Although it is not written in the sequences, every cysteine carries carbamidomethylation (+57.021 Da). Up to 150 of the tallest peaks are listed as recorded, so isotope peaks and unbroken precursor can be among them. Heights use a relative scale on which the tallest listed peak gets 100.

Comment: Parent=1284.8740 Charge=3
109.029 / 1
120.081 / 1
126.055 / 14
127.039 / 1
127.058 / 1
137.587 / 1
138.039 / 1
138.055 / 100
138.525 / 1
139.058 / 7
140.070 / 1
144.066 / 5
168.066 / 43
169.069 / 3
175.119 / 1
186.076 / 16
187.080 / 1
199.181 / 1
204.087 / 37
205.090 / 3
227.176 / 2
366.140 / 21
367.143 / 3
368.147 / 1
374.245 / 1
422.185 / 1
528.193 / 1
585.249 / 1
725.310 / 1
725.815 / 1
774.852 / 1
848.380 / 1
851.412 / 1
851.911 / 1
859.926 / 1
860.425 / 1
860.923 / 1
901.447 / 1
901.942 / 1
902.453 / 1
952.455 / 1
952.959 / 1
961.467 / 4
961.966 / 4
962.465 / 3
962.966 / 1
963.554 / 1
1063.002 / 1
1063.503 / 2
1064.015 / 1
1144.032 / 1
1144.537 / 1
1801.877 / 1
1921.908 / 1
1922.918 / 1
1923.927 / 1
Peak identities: nothing assigned
Proposed peptide: none found
Measured neutral mass: 3851.600 Da

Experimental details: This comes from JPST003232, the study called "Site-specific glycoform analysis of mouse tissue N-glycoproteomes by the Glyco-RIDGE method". Organism of origin: Mus musculus. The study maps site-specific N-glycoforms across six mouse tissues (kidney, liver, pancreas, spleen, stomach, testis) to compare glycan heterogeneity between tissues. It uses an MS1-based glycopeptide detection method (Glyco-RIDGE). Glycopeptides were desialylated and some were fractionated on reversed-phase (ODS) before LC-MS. Digestion protease: trypsin. Mass spectrometer used: LTQ Orbitrap Velos.